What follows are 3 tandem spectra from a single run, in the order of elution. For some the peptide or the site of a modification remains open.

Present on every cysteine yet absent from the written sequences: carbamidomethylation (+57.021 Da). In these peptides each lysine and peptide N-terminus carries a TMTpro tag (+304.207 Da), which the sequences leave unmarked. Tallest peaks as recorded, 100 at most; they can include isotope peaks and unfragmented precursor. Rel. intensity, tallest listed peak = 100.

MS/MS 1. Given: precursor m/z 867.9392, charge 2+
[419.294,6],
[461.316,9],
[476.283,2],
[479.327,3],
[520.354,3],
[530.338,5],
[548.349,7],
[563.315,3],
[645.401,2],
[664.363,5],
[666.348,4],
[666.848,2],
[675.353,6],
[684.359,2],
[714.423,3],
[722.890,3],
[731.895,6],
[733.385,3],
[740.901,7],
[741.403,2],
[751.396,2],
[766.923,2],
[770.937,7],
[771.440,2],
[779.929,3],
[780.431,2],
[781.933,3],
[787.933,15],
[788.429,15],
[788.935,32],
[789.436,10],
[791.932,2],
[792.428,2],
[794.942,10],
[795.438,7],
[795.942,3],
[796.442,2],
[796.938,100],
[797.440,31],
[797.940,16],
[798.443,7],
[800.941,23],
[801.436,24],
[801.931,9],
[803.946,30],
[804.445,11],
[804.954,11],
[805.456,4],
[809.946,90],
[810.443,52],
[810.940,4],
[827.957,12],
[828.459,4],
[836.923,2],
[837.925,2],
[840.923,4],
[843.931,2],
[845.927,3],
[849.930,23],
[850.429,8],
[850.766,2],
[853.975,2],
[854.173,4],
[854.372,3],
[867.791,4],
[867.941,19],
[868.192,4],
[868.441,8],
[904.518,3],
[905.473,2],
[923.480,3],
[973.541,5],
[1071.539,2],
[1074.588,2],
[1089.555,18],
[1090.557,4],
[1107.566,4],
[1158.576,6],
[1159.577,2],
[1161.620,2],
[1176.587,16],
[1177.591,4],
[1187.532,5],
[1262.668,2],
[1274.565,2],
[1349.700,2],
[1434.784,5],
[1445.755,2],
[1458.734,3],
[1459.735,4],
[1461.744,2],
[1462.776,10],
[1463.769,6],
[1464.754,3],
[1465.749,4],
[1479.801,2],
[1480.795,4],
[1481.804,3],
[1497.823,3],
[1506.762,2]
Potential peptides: {"RSPSTASTST(ph)SLR": 0.30, "RSPSTASTS(ph)TSLR": 0.30, "RSPSTAS(ph)TSTSLR": 0.25, "RSPSTAST(ph)STSLR": 0.05}
The peaks do not settle the modification site.
Organism: Plasmodium falciparum
Interpreted peaks for the first candidate: 461.316 b1; 520.354 a2; 530.338 b2-H2O; 548.349 b2; 645.401 b3; 675.353 b11-H3PO4++; 714.423 b4-H2O; 731.895 b12-H3PO4++; 733.385 y7-H3PO4; 867.941 parent++; 868.441 parent++ iso1; 904.518 b6; 905.473 y9-H3PO4; 973.541 b7-H2O; 1074.588 b8-H2O; 1089.555 y11-H3PO4; 1090.557 y11-H3PO4 iso1; 1161.620 b9-H2O; 1176.587 y12-H3PO4; 1177.591 y12-H3PO4 iso1; 1187.532 y11; 1262.668 b10-H3PO4; 1274.565 y12; 1349.700 b11-H3PO4; 1462.776 b12-H3PO4; 1463.769 b12-H3PO4 iso1

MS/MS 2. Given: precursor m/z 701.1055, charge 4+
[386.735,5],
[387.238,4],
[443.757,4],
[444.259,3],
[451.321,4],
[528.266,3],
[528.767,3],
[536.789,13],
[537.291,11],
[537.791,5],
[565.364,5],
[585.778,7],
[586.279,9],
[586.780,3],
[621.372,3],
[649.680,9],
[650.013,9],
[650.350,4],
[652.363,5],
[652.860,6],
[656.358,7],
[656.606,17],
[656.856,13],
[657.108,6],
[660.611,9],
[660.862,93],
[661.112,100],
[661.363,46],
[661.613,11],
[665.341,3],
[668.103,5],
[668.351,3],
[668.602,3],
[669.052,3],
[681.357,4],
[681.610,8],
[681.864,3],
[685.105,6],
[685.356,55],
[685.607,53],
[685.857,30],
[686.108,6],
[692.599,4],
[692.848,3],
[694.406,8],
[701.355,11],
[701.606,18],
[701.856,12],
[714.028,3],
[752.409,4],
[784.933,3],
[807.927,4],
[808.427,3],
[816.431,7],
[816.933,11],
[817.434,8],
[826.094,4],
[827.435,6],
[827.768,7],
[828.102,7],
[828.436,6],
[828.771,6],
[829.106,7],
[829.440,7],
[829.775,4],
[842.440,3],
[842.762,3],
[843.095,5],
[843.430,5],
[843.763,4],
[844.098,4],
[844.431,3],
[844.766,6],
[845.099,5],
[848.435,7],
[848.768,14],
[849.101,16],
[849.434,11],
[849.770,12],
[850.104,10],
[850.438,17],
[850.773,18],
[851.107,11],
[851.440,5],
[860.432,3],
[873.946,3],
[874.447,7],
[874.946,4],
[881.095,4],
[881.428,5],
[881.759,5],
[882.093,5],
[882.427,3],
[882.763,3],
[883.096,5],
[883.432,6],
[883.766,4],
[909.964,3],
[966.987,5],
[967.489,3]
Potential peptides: {"ERIS(ph)NADENM(ox)KDENK": 0.90}
Organism: Plasmodium falciparum; Residues the ladder does not order: E1-A6, E8-M10, K11-D12
Interpreted peaks: 386.735 b4-H3PO4++; 387.238 b4-H3PO4++ iso1; 443.757 b5-H3PO4++; 444.259 b5-H3PO4++ iso1; 451.321 y1; 528.266 b6++; 528.767 b6++ iso1; 536.789 b7-H3PO4++; 537.291 b7-H3PO4++ iso1; 537.791 b7-H3PO4++ iso2; 565.364 y2; 585.778 b7++; 586.279 b7++ iso1; 586.780 b7++ iso2; 621.372 y5++; 685.105 parent-CH4SO++++; 694.406 y3; 807.927 y8-NH3++; 808.427 y8-NH3++ iso1; 816.431 y8++; 816.933 y8++ iso1; 817.434 y8++ iso2; 873.946 y9++

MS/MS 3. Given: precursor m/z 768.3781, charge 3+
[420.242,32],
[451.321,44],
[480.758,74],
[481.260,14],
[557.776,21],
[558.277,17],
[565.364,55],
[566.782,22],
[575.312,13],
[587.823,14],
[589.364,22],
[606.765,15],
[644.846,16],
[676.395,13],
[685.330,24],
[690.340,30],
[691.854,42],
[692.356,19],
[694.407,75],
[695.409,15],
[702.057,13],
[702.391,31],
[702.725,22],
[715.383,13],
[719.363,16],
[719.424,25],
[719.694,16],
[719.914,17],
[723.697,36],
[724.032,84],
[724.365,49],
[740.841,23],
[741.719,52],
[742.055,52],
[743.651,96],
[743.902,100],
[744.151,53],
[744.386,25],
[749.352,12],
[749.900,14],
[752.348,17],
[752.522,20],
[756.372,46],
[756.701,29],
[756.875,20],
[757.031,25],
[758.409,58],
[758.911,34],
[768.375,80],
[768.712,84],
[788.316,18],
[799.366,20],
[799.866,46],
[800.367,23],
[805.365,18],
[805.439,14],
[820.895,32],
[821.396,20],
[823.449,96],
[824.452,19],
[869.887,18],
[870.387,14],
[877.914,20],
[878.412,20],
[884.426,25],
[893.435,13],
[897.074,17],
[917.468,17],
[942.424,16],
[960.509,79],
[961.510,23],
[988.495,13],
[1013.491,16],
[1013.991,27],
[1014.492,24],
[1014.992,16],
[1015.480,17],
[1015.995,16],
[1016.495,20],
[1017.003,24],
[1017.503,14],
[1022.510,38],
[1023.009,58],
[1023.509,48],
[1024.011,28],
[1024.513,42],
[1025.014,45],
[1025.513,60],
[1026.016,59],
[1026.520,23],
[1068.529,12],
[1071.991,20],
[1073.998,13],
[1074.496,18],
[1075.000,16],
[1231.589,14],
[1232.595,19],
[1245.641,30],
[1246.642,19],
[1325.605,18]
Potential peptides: {"S(ph)NSDNLNTLHEENK": 0.90, "SNS(ph)DNLNTLHEENK": 0.05}
The peaks do not settle the modification site.
Organism: Plasmodium falciparum; Residues the ladder does not order: S1-D4, N5-L6, T8-L9
Interpreted peaks for the first candidate: 451.321 y1; 480.758 y5++; 481.260 y5++ iso1; 565.364 y2; 575.312 b3-H3PO4; 587.823 y7++; 644.846 y8++; 676.395 y3-H2O; 690.340 b4-H3PO4; 691.854 b10-H3PO4++; 692.356 b10-H3PO4++ iso1; 694.407 y3; 695.409 y3 iso1; 740.841 b10++; 749.900 y10-NH3++; 756.372 b11-H3PO4++; 756.875 b11-H3PO4++ iso1; 758.409 y10++; 758.911 y10++ iso1; 768.375 parent+++; 768.712 parent+++ iso1; 788.316 b4; 805.365 b11++; 805.439 y4-H2O; 820.895 b12-H3PO4++; 821.396 b12-H3PO4++ iso1; 823.449 y4; 824.452 y4 iso1; 869.887 b12++; 870.387 b12++ iso1; 877.914 b13-H3PO4++; 878.412 b13-H3PO4++ iso1; 917.468 b6-H3PO4; 960.509 y5; 961.510 y5 iso1; 1245.641 b9-H3PO4; 1246.642 b9-H3PO4 iso1; 1325.605 b9-H2O

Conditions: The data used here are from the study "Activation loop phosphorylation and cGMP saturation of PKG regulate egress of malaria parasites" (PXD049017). This sample is of Plasmodium falciparum 3D7 origin. Experimental condition: strain: 3D7; material: schizonts; treatment: compound 2 for 2 h then washout for 15 min; extract: phosphopeptides (SMOAC TiO2 and Fe-NTA), high pH reversed-phase fraction; tmt mix: PKG-GFP control, pkg T695A and pkg T695E lines (rapamycin treated), 3 biological x 2 technical replicates; fraction: 4. Digestion of the proteins employed trypsin. Mass spectrometer Orbitrap Eclipse, fragmentation CID.